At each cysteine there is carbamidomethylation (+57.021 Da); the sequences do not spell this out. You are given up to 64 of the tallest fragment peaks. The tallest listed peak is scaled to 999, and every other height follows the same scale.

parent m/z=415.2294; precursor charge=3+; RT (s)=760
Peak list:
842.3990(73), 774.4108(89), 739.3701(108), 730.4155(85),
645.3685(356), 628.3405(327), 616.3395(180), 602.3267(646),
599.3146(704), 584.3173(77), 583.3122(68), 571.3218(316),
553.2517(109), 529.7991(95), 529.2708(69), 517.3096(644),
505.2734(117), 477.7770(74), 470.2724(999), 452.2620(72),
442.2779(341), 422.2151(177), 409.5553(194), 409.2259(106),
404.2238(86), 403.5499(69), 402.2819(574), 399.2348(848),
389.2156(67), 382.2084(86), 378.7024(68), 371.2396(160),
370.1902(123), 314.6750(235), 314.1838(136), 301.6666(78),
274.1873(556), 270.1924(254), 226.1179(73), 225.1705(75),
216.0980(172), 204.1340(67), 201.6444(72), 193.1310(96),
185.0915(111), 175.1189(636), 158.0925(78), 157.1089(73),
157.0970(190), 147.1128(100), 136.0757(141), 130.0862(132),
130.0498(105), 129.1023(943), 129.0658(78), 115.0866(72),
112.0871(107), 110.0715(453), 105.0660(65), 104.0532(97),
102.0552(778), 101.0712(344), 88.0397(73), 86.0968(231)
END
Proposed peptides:
#1 RLEAEQDKVR, very strong, 99%
Formula: C51H90N18O18; Precursor error: -1.3 ppm; Backbone bonds with an ion: 8 of 9; From protein: RRBP1 (MEDL_53555, A0A8S3U668); Protein positions: 69-78; Protein's organism: Mytilus edulis; Neutral mass: 1242.666 Da; Order not shown by the fragments: R1-L2
Peak identities: 86.0968 is immonium L/I, 88.0397 is immonium D, 101.0712 is immonium Q, 102.0552 is immonium E, 112.0871 is immonium R-NH3, 157.1089 is y1-H2O, 158.0925 is y1-NH3, 175.1189 is y1, 193.1310 is y3-NH3^2, 201.6444 is y3^2, 270.1924 is b2, 274.1873 is y2, 314.1838 is y5-H2O^2, 314.6750 is y5-NH3^2, 371.2396 is a3, 378.7024 is y6-H2O^2, 382.2084 is b3-NH3, 399.2348 is b3, 402.2819 is y3, 409.2259 is parent-H2O^3, 409.5553 is parent-NH3^3, 442.2779 is a4, 452.2620 is b4-H2O, 470.2724 is b4, 517.3096 is y4, 571.3218 is a5, 599.3146 is b5, 628.3405 is y5-NH3, 645.3685 is y5, 774.4108 is y6, 842.3990 is b7

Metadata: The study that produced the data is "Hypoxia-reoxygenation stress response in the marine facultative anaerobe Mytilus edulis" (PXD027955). Sampled organism(s): Mytilus edulis. Recorded for this sample: material: digestive gland mitochondria; extract: phosphoprotein enrichment; treatment: normoxic control. The proteins were cleaved with trypsin. Acquisition was done on Q Exactive.